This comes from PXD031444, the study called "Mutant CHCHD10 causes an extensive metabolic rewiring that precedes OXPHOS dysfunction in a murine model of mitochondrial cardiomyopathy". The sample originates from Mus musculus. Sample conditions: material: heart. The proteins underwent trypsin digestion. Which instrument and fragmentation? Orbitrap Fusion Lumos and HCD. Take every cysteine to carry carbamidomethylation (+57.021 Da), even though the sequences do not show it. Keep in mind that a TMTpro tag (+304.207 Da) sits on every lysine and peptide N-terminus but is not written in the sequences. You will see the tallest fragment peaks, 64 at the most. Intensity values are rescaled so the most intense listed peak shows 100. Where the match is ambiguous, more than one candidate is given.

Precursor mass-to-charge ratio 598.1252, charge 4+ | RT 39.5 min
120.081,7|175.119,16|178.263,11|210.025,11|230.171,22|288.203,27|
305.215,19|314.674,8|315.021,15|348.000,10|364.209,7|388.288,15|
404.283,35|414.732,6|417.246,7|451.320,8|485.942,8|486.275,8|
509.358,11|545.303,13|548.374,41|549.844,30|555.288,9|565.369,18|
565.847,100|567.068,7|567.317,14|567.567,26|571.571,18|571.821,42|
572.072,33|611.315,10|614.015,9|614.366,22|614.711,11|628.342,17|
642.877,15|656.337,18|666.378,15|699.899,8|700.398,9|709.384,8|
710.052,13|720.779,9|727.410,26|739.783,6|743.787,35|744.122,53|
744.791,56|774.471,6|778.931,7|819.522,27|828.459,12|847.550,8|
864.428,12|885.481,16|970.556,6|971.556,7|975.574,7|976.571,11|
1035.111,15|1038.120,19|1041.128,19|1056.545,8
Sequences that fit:
#1 VSEEDKLKPK [0.90]
Elemental formula: C83[13C]28H189N17[15N]8O30
Calculated monoisotopic mass: 2388.4734 Da
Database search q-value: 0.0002
Protein: Probable leucine--tRNA ligase, mitochondrial (Lars2, Q8VDC0)
Location: 73-82
Observed mass: 2388.472 Da
Stretches of unproven order: S2-D5, K6-K8
Fragment annotation:
120.081,7 ?|175.119,16 ?|178.263,11 ?|210.025,11 ?|230.171,22 ?|288.203,27 ?|
305.215,19 tag ion|314.674,8 ?|315.021,15 ?|348.000,10 ?|364.209,7 ?|388.288,15 ?|
404.283,35 b1|414.732,6 ?|417.246,7 ?|451.320,8 y1|485.942,8 ?|486.275,8 ?|
509.358,11 y5+++|545.303,13 ?|548.374,41 y2|549.844,30 ?|555.288,9 ?|565.369,18 ?|
565.847,100 ?|567.068,7 ?|567.317,14 ?|567.567,26 ?|571.571,18 ?|571.821,42 ?|
572.072,33 ?|611.315,10 ?|614.015,9 ?|614.366,22 ?|614.711,11 b8+++|628.342,17 ?|
642.877,15 ?|656.337,18 ?|666.378,15 ?|699.899,8 ?|700.398,9 ?|709.384,8 ?|
710.052,13 ?|720.779,9 ?|727.410,26 ?|739.783,6 ?|743.787,35 ?|744.122,53 ?|
744.791,56 ?|774.471,6 ?|778.931,7 ?|819.522,27 ?|828.459,12 ?|847.550,8 ?|
864.428,12 b5|885.481,16 ?|970.556,6 ?|971.556,7 ?|975.574,7 ?|976.571,11 ?|
1035.111,15 ?|1038.120,19 ?|1041.128,19 ?|1056.545,8 ?